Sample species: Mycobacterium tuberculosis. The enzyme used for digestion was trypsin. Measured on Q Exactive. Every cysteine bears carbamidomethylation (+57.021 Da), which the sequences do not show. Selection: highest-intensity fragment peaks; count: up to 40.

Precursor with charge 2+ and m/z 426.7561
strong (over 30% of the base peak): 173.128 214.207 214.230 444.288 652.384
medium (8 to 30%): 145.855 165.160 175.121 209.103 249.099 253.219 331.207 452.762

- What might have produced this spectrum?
  SIAHLGVR 99%

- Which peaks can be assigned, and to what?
  y1 (175.12), y3 (331.21), y4 (444.29), y6 (652.38), a2 (173.13), internal AH (209.10)

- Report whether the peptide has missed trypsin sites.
  Zero.

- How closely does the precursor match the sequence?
  The computed m/z is 426.7561; the error is therefore -0.1 ppm.

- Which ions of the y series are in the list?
  y1, y3, y4 and y6.

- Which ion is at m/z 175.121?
  The peak at m/z 175.121 is the ion y1, which here means the last residue (R), charge 1+.